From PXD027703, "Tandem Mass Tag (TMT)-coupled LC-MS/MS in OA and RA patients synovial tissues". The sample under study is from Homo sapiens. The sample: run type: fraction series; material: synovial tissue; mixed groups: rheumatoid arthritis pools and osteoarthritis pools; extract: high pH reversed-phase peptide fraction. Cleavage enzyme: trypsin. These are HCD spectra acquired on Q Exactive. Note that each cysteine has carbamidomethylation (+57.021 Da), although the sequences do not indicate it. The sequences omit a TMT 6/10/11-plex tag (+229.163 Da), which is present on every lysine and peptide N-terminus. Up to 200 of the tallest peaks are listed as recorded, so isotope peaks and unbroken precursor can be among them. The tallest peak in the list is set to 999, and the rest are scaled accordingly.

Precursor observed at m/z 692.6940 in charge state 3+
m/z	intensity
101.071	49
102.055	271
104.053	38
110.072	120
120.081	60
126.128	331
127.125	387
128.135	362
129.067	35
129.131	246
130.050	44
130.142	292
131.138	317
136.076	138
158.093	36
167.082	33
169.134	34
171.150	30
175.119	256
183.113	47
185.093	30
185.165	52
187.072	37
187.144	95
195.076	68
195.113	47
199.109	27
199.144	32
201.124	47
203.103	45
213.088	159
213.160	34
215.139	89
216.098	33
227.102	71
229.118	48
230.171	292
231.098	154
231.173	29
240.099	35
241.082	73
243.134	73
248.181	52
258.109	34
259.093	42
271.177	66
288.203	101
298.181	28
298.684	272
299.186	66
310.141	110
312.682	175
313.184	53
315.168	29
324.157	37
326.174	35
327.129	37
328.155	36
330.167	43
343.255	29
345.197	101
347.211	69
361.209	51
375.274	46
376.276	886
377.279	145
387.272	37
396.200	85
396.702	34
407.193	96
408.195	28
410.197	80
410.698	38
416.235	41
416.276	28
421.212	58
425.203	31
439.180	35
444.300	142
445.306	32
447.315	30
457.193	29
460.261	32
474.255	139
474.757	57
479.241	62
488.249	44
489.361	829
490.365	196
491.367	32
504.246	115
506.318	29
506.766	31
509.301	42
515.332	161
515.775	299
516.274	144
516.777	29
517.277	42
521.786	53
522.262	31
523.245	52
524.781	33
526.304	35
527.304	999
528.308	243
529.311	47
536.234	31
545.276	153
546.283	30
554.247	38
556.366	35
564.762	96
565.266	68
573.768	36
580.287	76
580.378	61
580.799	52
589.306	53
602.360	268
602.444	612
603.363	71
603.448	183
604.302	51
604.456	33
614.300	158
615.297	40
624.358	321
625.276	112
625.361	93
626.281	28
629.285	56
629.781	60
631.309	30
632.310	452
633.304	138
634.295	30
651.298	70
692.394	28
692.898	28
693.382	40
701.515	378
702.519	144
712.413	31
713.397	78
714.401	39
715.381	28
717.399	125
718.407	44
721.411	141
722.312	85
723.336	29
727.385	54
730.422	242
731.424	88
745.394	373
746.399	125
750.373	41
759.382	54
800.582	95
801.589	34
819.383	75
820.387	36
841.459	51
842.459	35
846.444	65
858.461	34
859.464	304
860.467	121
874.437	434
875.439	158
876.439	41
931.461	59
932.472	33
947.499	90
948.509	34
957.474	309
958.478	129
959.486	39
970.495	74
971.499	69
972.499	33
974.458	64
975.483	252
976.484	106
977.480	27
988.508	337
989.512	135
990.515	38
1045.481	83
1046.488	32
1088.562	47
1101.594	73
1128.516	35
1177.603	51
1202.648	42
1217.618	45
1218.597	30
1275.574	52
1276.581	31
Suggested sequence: GEESLETLEEQSAGVIR
P(correct): 99%
Modifications: only the fixed ones; Molecular formula: C84[13C]4H147N22[15N]O34; Precursor error: +0.8 ppm; Matched intensity: 41%; Bonds covered: 14 of 16; Protein's organism: Homo sapiens; Neutral mass: 2075.060 Da; Order not fixed by the main ion series: G1-E2, A13-G14
Labelled peaks: 175.119 y1, 288.203 y2, 387.272 y3, 515.332 y5, 602.360 y6, 730.422 y7, 859.464 y8, 988.508 y9, 1101.594 y10, 1202.648 y11, 416.235 b2, 545.276 b3, 632.310 b4, 745.394 b5, 874.437 b6, 975.483 b7, 1088.562 b8, 1217.618 b9, 158.093 y1-NH3, 271.177 y2-NH3, 712.413 y7-H2O, 713.397 y7-NH3, 841.459 y8-H2O, 970.495 y9-H2O, 614.300 b4-H2O, 727.385 b5-H2O, 957.474 b7-H2O, 717.399 a5, 846.444 a6, 216.098 SAG internal, 315.168 SAGV internal, 330.167 ESL internal, 101.071 imm(Q), 102.055 imm(E), 230.171 cleaved tag, 126.128 reporter ion, 127.125 reporter ion, 128.135 reporter ion, 129.131 reporter ion, 130.142 reporter ion, 131.138 reporter ion, 231.173 cleaved tag M+1, 546.283 b3 M+1, 603.363 y6 M+1, 714.401 y7-NH3 M+1, 718.407 a5 M+1, 731.424 y7 M+1, 746.399 b5 M+1, 842.459 y8-H2O M+1, 860.467 y8 M+1, 875.439 b6 M+1, 876.439 b6 M+2, 958.478 b7-H2O M+1, 959.486 b7-H2O M+2, 971.499 y9-H2O M+1, 972.499 y9-H2O M+2, 976.484 b7 M+1, 977.480 b7 M+2, 989.512 y9 M+1, 990.515 y9 M+2